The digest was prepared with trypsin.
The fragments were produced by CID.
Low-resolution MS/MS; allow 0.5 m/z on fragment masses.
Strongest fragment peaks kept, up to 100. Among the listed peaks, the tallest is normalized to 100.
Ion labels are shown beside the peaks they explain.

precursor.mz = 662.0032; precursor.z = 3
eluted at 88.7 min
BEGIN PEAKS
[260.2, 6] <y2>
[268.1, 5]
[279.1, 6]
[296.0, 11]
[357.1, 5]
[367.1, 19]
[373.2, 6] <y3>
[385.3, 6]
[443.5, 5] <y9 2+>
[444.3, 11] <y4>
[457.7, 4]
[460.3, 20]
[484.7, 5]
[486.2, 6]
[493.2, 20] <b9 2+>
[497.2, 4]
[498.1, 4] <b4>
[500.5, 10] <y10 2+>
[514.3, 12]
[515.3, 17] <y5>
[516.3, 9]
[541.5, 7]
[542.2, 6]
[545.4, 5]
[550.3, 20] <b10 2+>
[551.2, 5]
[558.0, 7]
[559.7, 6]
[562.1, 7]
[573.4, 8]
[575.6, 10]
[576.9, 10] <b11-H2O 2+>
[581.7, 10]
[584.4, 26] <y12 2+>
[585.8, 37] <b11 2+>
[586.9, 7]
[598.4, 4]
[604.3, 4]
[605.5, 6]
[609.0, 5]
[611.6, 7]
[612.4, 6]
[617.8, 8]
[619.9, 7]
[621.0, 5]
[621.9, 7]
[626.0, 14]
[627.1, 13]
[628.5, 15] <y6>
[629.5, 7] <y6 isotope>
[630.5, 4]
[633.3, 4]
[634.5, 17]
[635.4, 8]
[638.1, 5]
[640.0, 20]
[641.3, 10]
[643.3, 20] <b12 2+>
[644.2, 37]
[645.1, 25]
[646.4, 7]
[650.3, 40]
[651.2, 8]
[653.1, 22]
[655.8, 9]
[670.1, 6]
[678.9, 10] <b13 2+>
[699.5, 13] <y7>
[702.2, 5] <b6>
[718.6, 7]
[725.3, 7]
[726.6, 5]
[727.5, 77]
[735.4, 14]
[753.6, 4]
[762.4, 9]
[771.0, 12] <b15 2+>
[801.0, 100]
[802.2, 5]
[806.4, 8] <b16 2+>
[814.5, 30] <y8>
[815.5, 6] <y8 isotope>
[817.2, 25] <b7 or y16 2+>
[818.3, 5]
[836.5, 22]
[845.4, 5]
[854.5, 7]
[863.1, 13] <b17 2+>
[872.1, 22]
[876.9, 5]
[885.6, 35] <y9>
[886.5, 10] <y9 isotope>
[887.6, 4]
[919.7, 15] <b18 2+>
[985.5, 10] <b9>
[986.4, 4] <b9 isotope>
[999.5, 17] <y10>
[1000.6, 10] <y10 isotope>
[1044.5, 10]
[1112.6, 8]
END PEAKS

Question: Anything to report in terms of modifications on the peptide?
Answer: Yes, it is modified: oxidation on M4.

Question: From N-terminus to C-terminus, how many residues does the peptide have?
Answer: Number of residues: 19.

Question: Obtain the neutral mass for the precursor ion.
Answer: Multiplying (m/z − 1.00728) by 3 gives a neutral mass of 1982.988 Da.

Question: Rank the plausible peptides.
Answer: NVHM[+15.9949]GFDPANADALAALLK (prob. 99%)

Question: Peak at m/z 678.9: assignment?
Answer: For m/z 678.9, the assignment is b13 2+: the first 13 residues (NVHMGFDPANADA), charge 2+.

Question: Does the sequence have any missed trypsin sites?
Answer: Zero missed sites.